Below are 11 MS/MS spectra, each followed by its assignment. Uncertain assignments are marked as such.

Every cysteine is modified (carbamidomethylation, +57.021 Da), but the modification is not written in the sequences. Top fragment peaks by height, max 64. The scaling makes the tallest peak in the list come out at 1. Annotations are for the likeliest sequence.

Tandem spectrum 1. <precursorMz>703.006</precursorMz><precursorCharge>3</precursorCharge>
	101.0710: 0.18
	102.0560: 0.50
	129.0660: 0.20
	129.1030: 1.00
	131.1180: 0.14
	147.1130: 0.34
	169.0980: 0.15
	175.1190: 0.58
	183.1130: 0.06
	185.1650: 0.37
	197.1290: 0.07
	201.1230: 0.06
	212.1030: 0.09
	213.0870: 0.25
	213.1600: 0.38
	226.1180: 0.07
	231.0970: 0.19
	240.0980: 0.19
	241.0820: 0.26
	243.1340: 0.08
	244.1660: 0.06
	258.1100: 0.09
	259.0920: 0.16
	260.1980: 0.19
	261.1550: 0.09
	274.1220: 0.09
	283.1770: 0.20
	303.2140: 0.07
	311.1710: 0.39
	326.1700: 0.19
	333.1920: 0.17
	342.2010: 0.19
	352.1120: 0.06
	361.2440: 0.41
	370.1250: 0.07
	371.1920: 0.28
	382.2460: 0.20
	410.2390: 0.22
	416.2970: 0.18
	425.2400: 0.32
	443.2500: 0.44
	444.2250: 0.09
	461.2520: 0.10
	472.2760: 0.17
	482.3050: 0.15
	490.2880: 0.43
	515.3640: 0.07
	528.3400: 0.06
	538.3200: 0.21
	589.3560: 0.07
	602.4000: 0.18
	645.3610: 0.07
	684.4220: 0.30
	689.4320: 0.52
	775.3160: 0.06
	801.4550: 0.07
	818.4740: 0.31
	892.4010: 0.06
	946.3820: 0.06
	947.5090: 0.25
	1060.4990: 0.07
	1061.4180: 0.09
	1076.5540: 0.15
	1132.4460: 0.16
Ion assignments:
- y1, 175.1190
- y6, 689.4320
- a1, 102.0560
- y7, 818.4740
- b2-NH3, 241.0820
- y8, 947.5090
- b2-H2O, 240.0980
- y3, 416.2970
- imm(Q), 101.0710
- y5, 602.4000
- y9, 1076.5540
- b2, 258.1100
- y2, 303.2140
- y7-NH3, 801.4550
- y4, 515.3640
Proposed sequence: EQKEEQEEEEESSVLKR isolated at M+1 (high)
Modifications: none; Species: Neurospora crassa; Residues the ladder does not order: E1-Q2, K3-E8

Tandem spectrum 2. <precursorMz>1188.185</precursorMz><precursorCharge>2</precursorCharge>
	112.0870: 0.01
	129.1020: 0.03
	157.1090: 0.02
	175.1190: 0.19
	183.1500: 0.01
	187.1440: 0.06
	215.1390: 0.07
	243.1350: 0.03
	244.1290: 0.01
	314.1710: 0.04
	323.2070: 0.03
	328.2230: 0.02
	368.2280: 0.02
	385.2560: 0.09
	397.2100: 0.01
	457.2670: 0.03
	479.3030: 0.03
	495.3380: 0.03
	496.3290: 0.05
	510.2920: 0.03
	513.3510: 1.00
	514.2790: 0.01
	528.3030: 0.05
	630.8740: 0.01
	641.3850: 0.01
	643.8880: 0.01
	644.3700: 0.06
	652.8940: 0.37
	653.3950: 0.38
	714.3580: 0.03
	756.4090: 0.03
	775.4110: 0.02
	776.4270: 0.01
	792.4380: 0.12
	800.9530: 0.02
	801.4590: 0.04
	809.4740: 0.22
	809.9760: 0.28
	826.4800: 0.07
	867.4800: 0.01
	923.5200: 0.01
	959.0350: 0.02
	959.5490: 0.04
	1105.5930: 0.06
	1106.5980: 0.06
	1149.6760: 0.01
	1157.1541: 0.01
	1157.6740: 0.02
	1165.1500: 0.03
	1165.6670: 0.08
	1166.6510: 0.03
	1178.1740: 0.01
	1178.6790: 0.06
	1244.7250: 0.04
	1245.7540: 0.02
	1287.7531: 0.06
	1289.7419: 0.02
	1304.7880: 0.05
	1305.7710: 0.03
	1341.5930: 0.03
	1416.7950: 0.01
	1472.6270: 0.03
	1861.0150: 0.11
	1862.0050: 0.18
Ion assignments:
- y4, 513.3510
- y11++ isotope, 653.3950
- y11++, 652.8940
- y14++ isotope, 809.9760
- y14++, 809.4740
- y1, 175.1190
- b17 isotope, 1862.0050
- b17, 1861.0150
- y3, 385.2560
- b2, 215.1390
- y7, 826.4800
- y11-NH3, 1287.7531
- p-NH3++, 1178.6790
- a2, 187.1440
- y11, 1304.7880
- b5, 528.3030
- y4-NH3, 496.3290
- int(LEA), 314.1710
- y14-NH3++ isotope, 801.4590
- b7, 756.4090
- b5-H2O, 510.2920
- int(LE), 243.1350
- int(PPK), 323.2070
- y4-H2O, 495.3380
- b4, 457.2670
- y3-NH3, 368.2280
- y1-H2O, 157.1090
- b3, 328.2230
- y14-NH3++, 800.9530
- y12-NH3, 1416.7950
- y11-H2O++, 643.8880
- imm(R-NH3), 112.0870
- p-H2O++, 1178.1740
- int(DK), 244.1290
- b6, 641.3850
- y16++, 923.5200
Proposed sequence: TLLEAIDAIEPPKRPTDKPLR isolated at M+2 (high)
Modifications: none; Species: Neurospora crassa; Residues the ladder does not order: T1-L2, A8-E10, P11-R14, P15-D17, P19-L20

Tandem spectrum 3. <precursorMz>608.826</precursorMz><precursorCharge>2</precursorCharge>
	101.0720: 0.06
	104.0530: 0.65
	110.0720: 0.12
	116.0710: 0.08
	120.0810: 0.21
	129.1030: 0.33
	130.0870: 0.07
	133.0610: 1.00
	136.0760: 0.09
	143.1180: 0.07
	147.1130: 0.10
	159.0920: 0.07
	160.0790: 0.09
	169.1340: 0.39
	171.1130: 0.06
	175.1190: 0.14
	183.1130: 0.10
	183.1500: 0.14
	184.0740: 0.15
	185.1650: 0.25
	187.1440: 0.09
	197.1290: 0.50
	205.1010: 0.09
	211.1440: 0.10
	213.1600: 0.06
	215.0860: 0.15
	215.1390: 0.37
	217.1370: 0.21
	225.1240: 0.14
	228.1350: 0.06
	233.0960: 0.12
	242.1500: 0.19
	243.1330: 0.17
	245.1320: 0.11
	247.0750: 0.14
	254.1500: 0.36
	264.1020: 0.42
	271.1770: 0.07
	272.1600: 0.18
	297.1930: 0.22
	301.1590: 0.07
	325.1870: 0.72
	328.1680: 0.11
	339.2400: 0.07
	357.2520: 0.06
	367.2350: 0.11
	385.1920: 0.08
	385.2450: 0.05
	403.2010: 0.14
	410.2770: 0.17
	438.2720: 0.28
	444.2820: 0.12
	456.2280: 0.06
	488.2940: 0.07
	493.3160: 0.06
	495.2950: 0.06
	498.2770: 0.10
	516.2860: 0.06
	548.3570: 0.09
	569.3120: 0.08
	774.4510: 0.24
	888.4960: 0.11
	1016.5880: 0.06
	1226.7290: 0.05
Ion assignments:
- y1, 133.0610
- int(PVGA), 325.1870
- imm(M), 104.0530
- y2, 264.1020
- int(PVG), 254.1500
- int(PVGAI), 438.2720
- int(GAI), 242.1500
- int(TLG), 272.1600
- b2-H2O, 215.0860
- y2-NH3, 247.0750
- b4, 403.2010
- b2, 233.0960
- b3-H2O, 328.1680
- int(GLPV), 367.2350
- b5-H2O, 498.2770
- a2, 205.1010
- b4-H2O, 385.1920
- int(PVGAIM), 569.3120
- a5, 488.2940
- b5, 516.2860
- int(VGA), 228.1350
- int(TLGL), 385.2450
Proposed sequence: MTLGLPVGAIMN (fairly high)
Modifications: none; Species: Neurospora crassa; Residues the ladder does not order: M1-T2, L3-G4, P6-I10

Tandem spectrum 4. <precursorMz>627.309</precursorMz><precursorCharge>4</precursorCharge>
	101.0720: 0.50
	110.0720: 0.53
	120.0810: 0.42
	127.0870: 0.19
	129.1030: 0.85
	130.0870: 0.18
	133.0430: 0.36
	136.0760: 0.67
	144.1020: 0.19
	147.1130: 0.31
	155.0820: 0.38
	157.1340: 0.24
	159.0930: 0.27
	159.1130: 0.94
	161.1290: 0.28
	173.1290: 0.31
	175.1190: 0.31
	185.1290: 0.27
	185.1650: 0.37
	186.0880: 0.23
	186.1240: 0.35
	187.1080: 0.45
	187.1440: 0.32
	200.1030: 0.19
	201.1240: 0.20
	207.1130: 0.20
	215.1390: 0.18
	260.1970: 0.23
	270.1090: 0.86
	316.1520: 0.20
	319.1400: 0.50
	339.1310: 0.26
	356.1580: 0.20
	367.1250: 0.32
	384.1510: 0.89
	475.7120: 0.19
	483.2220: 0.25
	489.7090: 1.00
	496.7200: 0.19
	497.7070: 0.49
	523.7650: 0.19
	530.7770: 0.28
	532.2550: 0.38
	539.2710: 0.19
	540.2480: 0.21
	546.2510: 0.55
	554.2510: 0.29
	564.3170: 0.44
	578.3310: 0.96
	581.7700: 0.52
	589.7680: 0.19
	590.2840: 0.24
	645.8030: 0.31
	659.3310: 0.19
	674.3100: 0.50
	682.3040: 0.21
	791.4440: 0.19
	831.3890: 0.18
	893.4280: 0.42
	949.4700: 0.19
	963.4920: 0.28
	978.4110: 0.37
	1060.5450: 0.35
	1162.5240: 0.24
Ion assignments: nothing assigned
Proposed sequence: no confident match

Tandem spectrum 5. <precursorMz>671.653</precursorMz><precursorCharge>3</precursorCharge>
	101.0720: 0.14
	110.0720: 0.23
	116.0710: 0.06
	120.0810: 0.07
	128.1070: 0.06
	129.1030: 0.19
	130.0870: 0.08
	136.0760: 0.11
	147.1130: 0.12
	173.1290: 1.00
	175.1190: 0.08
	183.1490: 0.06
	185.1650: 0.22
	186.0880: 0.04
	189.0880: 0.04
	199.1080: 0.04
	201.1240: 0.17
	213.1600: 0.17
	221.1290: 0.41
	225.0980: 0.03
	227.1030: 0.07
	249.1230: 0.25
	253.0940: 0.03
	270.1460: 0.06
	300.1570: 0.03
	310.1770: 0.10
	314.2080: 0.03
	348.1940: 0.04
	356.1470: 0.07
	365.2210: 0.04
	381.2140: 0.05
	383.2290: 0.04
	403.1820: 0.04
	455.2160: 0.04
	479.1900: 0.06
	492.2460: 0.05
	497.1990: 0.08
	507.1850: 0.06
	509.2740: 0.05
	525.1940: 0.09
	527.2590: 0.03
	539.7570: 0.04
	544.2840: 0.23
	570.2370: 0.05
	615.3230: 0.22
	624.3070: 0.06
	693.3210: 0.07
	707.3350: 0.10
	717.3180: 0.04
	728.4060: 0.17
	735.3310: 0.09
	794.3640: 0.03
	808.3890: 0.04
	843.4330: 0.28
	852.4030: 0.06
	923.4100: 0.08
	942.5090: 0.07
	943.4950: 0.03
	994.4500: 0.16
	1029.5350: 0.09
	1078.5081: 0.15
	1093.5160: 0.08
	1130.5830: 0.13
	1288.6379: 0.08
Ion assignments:
- a2, 173.1290
- imm(H), 110.0720
- y1-H2O, 129.1030
- b2, 201.1240
- y9, 1078.5081
- imm(Q), 101.0720
- y1, 147.1130
- imm(Y), 136.0760
- y2, 310.1770
- int(E[Methyl]EDH), 525.1940
- y11, 1288.6379
- y1-NH3, 130.0870
- int(PEE), 356.1470
- int(EDHP), 479.1900
- y4, 509.2740
- b5-H2O, 570.2370
- y3, 381.2140
- y4-NH3, 492.2460
- b4-H2O, 455.2160
- y9++, 539.7570
Proposed sequence: TVE[Methyl]EDHPIPEEVDQAYK (low) or TVEE[Methyl]DHPIPEEVDQAYK (low) or TVEED[Methyl]HPIPEEVDQAYK (very low)
The doubt is over which residue is modified.
Species: Neurospora crassa

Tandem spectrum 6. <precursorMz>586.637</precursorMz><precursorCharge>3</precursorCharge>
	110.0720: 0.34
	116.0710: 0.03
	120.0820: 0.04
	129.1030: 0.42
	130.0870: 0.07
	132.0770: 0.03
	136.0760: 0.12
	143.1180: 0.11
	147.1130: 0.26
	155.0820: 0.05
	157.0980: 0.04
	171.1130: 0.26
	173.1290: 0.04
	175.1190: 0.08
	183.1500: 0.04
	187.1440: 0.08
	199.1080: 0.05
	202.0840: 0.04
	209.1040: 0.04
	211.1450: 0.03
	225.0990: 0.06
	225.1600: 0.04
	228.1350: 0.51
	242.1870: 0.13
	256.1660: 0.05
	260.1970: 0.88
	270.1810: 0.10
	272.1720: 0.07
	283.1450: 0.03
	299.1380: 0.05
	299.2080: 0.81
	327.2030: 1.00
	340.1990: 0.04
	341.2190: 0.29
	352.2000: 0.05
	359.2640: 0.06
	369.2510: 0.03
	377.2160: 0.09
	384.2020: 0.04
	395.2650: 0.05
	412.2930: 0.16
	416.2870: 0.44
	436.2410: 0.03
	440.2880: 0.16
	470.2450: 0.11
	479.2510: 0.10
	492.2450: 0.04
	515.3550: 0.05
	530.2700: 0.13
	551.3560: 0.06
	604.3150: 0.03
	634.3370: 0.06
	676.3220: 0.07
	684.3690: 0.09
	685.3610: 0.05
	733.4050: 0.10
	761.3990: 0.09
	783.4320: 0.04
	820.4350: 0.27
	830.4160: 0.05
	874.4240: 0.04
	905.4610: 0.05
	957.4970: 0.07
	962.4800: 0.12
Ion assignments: nothing assigned
Proposed sequence: none found

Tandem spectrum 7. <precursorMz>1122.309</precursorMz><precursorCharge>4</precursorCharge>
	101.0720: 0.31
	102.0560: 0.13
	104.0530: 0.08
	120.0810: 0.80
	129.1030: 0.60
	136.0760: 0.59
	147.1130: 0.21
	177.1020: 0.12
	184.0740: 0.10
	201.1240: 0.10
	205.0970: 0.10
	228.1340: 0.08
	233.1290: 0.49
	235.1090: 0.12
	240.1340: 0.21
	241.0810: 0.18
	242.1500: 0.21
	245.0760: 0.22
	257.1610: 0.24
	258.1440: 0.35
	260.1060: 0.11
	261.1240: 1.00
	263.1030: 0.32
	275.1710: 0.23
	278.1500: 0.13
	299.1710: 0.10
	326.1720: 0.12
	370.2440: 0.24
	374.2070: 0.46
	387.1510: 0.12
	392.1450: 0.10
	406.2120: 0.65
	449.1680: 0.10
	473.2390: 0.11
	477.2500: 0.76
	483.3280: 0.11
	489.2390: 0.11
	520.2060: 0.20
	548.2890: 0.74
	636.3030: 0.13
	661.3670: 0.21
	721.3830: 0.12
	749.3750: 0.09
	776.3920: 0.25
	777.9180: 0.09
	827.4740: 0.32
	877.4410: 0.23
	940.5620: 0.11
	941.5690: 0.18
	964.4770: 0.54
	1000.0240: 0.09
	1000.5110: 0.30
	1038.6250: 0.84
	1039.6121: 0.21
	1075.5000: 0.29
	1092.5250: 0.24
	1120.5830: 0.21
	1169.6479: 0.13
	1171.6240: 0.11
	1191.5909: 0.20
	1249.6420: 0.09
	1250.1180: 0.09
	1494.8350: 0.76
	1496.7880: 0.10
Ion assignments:
- imm(F), 120.0810
- y4, 477.2500
- y5, 548.2890
- y3, 406.2120
- y1-H2O, 129.1030
- imm(Y), 136.0760
- y9, 964.4770
- y2-NH3, 258.1440
- b7, 827.4740
- imm(Q), 101.0720
- y10-NH3, 1075.5000
- y7, 776.3920
- y10, 1092.5250
- y2-H2O, 257.1610
- b3, 370.2440
- y2, 275.1710
- y8, 877.4410
- int(ED), 245.0760
- y1, 147.1130
- int(LQ), 242.1500
- b19++, 1120.5830
- y6, 661.3670
- y11, 1191.5909
- b8 isotope, 941.5690
- imm(E), 102.0560
- b12++, 721.3830
- int(GF-CO), 177.1020
- int(QEE), 387.1510
- b8, 940.5620
- b4, 483.3280
- int(MQ), 260.1060
- int(MVIE), 473.2390
- int(IS), 201.1240
- int(GF), 205.0970
- int(GFED), 449.1680
- int(FED), 392.1450
- b21++, 1249.6420
- b13++, 777.9180
- b17++, 1000.0240
- imm(M), 104.0530
- int(IN), 228.1340
Proposed sequence: KLQINMVIEDEKISLDELQEEIAGFEDYVQSTDIAAMQK isolated at M+2 (high)
Modifications: none; Species: Neurospora crassa; Residues the ladder does not order: K1-Q3, N5-V7, E9-K12, S14-E17, L18-Q19, I22-Y28

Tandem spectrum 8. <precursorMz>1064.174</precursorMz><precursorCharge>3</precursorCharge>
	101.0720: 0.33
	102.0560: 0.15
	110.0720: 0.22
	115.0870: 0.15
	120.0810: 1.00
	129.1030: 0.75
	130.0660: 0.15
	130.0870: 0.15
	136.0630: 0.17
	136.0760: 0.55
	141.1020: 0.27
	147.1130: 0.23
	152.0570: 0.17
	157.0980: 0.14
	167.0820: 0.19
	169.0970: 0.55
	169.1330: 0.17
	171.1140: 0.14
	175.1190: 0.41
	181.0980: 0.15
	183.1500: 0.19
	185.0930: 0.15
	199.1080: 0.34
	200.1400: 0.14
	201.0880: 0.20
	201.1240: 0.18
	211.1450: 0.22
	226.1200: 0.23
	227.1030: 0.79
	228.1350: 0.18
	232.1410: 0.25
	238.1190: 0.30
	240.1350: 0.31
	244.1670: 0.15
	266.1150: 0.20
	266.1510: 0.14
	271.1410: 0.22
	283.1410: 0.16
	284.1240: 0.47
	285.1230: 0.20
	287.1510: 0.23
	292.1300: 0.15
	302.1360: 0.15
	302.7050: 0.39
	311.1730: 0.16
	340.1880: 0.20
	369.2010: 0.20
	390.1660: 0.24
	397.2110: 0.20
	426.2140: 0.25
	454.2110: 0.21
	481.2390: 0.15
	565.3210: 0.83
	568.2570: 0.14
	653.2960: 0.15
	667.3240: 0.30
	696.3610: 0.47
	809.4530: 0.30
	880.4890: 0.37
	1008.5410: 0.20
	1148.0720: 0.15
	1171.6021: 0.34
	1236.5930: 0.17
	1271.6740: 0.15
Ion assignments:
- y5, 565.3210
- imm(Y), 136.0760
- y6, 696.3610
- y1, 175.1190
- y8, 880.4890
- y10, 1171.6021
- a1, 101.0720
- b6-NH3, 667.3240
- y7, 809.4530
- y2, 232.1410
- a2, 287.1510
- int(GVN), 271.1410
- imm(H), 110.0720
- b4-NH3, 454.2110
- y3, 369.2010
- y9, 1008.5410
- int(PAN), 283.1410
- b5-NH3, 568.2570
Proposed sequence: QWGVNVQCLSGS[Phospho]PANLQVYQAIMPVHGR isolated at M+1 (medium) or QWGVNVQCLS[Phospho]GSPANLQVYQAIMPVHGR isolated at M+1 (very low)
The doubt is over which residue is modified.

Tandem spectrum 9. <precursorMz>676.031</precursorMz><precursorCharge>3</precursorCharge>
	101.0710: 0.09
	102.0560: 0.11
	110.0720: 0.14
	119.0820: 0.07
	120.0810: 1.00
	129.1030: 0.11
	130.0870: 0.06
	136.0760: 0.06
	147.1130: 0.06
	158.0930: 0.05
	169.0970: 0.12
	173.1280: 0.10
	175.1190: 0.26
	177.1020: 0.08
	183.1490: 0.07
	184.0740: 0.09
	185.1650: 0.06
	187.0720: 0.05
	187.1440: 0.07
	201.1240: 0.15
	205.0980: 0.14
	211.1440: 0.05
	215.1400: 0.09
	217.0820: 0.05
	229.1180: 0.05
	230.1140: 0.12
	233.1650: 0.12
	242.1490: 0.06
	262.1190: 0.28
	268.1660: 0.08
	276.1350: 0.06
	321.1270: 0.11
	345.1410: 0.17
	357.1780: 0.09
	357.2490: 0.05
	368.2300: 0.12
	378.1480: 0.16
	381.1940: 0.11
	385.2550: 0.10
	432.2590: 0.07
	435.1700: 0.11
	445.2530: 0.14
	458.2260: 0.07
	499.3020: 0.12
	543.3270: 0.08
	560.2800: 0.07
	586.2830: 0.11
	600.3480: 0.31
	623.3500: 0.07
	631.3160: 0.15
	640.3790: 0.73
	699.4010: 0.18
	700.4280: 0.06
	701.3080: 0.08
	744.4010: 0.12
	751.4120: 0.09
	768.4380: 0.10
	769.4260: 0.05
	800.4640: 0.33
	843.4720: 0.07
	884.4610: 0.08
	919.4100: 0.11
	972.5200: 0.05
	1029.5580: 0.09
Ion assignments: nothing assigned
Proposed sequence: no confident match

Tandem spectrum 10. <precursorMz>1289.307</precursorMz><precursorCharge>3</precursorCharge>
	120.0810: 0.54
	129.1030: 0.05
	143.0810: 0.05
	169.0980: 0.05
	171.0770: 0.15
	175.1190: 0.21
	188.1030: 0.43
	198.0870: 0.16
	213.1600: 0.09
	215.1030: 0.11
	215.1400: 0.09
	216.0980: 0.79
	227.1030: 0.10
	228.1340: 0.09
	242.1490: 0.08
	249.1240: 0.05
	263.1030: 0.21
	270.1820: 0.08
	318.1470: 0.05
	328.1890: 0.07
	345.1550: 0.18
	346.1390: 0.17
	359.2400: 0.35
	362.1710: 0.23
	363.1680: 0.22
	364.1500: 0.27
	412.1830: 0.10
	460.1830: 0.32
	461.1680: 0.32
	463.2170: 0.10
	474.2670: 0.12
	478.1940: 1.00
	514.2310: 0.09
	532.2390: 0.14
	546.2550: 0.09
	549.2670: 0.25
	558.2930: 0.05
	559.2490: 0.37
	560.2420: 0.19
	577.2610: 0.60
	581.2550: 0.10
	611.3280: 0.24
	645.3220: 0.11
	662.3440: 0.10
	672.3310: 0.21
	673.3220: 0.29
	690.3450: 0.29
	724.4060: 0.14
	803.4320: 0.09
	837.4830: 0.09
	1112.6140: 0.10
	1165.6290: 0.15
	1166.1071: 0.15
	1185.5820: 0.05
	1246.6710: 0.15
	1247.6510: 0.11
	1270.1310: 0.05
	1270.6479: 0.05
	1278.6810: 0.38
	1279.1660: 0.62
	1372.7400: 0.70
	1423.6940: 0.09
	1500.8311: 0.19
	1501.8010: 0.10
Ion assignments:
- b4, 478.1940
- b2, 216.0980
- y11, 1372.7400
- y22++, 1279.1660
- b5, 577.2610
- imm(F), 120.0810
- a2, 188.1030
- b5-H2O, 559.2490
- y3, 359.2400
- b4-H2O, 460.1830
- b4-NH3, 461.1680
- b6, 690.3450
- b6-NH3, 673.3220
- int(TFD), 364.1500
- a5, 549.2670
- y5, 611.3280
- int(FDV), 362.1710
- b3, 363.1680
- y1, 175.1190
- b6-H2O, 672.3310
- int(FD), 263.1030
- b5-NH3, 560.2420
- y12, 1500.8311
- b3-H2O, 345.1550
- b3-NH3, 346.1390
- b2-H2O, 198.0870
- y20++, 1166.1071
- y6, 724.4060
- y4, 474.2670
- int(PAESLF), 645.3220
- int(DV), 215.1030
- int(TFDV), 463.2170
- int(PEGPAE), 581.2550
- int(PE), 227.1030
- y9, 1112.6140
- y25++, 1423.6940
- int(IT), 215.1400
- int(VI), 213.1600
- y7, 837.4830
- b7, 803.4320
- int(QL), 242.1490
- int(DVI), 328.1890
- int(TF), 249.1240
- y22-NH3++, 1270.6479
- int(PA), 169.0980
Proposed sequence: NTFDVIITDSSDPEGPAESLFQ[Deamidated]KPYFQLLHDALR isolated at M+1 (low) or NTFDVIITDSSDPEGPAESLFQKPYFQLLHDALR isolated at M+2 (very low)
Either deamidation, or the instrument picked a heavier isotope.
Species: Neurospora crassa

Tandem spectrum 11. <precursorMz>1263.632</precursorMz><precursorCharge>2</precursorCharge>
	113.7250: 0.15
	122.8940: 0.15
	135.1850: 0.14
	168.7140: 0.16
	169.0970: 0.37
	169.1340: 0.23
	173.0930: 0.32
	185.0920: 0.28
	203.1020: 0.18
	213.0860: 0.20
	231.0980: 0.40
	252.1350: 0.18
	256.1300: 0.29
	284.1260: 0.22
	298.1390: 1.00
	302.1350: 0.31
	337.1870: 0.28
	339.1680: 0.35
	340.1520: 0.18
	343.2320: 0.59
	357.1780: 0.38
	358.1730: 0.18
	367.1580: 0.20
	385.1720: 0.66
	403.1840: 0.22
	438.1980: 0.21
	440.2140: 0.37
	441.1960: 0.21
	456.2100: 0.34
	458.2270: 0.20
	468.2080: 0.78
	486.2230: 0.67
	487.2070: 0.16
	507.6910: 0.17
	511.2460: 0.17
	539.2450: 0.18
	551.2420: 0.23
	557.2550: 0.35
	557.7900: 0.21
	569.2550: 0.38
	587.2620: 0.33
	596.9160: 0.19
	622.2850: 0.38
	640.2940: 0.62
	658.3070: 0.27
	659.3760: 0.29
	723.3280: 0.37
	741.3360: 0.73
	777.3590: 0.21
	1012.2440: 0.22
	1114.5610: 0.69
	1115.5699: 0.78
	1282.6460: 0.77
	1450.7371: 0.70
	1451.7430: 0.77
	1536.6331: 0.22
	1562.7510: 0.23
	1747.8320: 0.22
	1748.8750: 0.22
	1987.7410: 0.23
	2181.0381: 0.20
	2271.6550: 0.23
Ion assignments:
- int(PAE), 298.1390
- y12 isotope, 1115.5699
- y14, 1282.6460
- y16 isotope, 1451.7430
- y16, 1450.7371
- y12, 1114.5610
- b5-H2O, 486.2230
- b4-H2O, 385.1720
- y3, 343.2320
- b2, 231.0980
- int(PAATD), 456.2100
- b6-H2O, 587.2620
- b3, 302.1350
- int(GTP), 256.1300
- y7, 659.3760
- int(PAPA), 337.1870
- b7-H2O, 658.3070
- y17-NH3, 1562.7510
- b4, 403.1840
- b3-H2O, 284.1260
- b8, 777.3590
- b2-H2O, 213.0860
- a2, 203.1020
Proposed sequence: TEATTTATPAEPAPAPAATDASGTPVK isolated at M+2 (fairly high)
Modifications: none; Species: Neurospora crassa; Residues the ladder does not order: T1-E2, T5-T8, P9-E11, P12-A13, P14-A15, P16-D20, A21-T24, P25-K27

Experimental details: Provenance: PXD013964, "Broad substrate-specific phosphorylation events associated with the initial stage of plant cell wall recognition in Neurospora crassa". Species sampled: Neurospora crassa. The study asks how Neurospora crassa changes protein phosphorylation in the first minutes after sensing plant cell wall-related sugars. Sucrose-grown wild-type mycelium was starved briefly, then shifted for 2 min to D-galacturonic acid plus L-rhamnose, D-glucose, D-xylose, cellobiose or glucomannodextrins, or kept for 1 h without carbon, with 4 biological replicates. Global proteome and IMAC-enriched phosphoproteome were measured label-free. Enzyme used for proteolysis: trypsin. Mass spectrometer: Q Exactive.